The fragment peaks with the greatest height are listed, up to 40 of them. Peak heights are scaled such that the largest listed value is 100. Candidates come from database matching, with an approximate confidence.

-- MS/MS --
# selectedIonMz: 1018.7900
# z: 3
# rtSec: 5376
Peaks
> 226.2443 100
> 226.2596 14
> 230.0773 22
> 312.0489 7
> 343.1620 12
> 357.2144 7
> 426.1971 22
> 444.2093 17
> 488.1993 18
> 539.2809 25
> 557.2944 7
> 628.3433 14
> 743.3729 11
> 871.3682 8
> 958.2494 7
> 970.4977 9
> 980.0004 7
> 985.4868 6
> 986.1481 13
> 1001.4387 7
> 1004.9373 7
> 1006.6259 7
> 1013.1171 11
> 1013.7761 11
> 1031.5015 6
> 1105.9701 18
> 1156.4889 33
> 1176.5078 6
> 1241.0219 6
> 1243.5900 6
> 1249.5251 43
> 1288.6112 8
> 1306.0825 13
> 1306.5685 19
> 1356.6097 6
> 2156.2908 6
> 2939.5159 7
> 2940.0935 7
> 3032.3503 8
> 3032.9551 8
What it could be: {"DNLTLWTSDM[Oxidation]TDEAGDEIKEASKPDGAE": "90%"}
Precursor mass error: +6.1 ppm | Backbone bonds with an ion: 10 of 27
Assignments:
b2: 230.0773
b3: 343.1620
b4-H2O: 426.1971
b4: 444.2093
y5: 488.1993
b5-H2O: 539.2809
b5: 557.2944
b6: 743.3729
y19++: 1004.9373
precursor-NH3+++: 1013.1171
y10: 1031.5015
y21++: 1105.9701
y22++: 1156.4889
b21++: 1176.5078
y23-NH3++: 1241.0219
y23++: 1249.5251
y24++: 1306.0825

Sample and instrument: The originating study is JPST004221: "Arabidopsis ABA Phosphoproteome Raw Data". The material is from Arabidopsis thaliana. Conditions of this sample: strain: Col-0; genotype: wild type; material: root; treatment: abscisic acid (ABA); dose: 50 µM; time: 0 min; extract: phosphopeptide enrichment (HAMMOC). Digestion was done with trypsin. Instrument: Q Exactive (fragmentation by HCD).